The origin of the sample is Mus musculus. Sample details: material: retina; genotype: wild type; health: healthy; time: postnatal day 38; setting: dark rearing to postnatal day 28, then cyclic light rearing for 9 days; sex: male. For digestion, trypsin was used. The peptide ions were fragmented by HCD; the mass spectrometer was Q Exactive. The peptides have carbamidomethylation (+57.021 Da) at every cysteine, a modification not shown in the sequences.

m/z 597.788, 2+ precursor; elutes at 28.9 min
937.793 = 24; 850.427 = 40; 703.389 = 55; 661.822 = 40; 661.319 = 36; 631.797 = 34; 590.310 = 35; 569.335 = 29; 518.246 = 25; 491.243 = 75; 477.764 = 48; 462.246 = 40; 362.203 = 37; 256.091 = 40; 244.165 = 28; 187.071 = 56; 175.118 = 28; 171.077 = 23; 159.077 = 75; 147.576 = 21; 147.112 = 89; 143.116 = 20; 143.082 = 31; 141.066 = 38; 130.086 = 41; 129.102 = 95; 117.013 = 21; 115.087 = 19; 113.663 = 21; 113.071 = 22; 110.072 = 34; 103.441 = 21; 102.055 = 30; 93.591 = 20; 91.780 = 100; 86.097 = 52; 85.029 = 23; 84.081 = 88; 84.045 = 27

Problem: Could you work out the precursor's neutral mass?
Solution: Subtract 1.00728 from the m/z and multiply the result by 2: 1193.561 Da.

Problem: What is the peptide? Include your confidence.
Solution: GESAM[Oxidation]LVENTK
Conf.: secure

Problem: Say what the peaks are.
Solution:
mz,ion
147.11,y1
362.20,y3
491.24,y4
590.31,y5
703.39,y6
850.43,y7
187.07,b2
129.10,y1-H2O
130.09,y1-NH3
256.09,b3-H2O
159.08,a2
84.05,imm(E-H2O)
84.08,imm(K-NH3)
86.10,imm(L/I)
102.06,imm(E)

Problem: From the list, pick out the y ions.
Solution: y1, y3, y4, y5, y6 and y7.